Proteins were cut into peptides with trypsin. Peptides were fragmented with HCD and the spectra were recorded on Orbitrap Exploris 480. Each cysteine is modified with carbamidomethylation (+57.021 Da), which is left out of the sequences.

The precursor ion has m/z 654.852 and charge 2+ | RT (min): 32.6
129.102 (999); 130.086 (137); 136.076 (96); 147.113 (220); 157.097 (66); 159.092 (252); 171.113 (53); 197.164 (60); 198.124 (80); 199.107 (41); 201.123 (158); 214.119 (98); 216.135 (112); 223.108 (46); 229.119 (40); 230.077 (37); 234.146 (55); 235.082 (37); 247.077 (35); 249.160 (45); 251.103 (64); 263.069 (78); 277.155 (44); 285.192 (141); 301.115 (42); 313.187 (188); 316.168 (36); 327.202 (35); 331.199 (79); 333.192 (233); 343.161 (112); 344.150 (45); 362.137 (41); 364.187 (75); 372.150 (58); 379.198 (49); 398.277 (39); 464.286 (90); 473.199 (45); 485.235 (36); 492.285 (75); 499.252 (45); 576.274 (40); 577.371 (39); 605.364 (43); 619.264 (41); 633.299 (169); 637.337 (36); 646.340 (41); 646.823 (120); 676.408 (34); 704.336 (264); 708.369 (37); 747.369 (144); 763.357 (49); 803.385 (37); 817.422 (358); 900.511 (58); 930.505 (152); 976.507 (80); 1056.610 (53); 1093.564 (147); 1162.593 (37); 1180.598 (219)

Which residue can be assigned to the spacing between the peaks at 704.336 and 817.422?
It works out to 113.086, which fits leucine or isoleucine (L/I) (residue mass 113.084).

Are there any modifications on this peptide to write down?
Nope.

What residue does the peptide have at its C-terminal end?
It is lysine (K).

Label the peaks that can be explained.
147.113 y1 +K, 333.192 y2 +W, 576.274 y4 +NE, 633.299 y5 +G, 704.336 y6 +A, 817.422 y7 +L, 930.505 y8 +I, 1093.564 y9 +Y, 1180.598 y10 +S, 216.135 b2 +KS, 379.198 b3 +Y, 492.285 b4 +I, 605.364 b5 +L, 676.408 b6 +A, 976.507 b9 +GNE, 1162.593 b10 +W, 129.102 y1-18, 130.086 y1-17, 316.168 y2-17, 198.124 b2-18, 199.107 b2-17, 464.286 a4, 577.371 a5, 646.340 parent-17^2, 223.108 int. SY-28, 249.160 int. YI-28, 251.103 int. SY, 277.155 int. YI, 301.115 int. GNE, 364.187 int. SYI, 372.150 int. AGNE, 136.076 immonium Y, 159.092 immonium W

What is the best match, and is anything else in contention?
KSYILAGNEWK
Est. probability: 0.99

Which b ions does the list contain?
b2, b3, b4, b5, b6, b9 and b10.

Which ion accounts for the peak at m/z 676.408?
The ion observed at m/z 676.408 is b6. It represents the first 6 residues (KSYILA), charge 1+.

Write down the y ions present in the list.
y1, y2, y4, y5, y6, y7, y8, y9 and y10.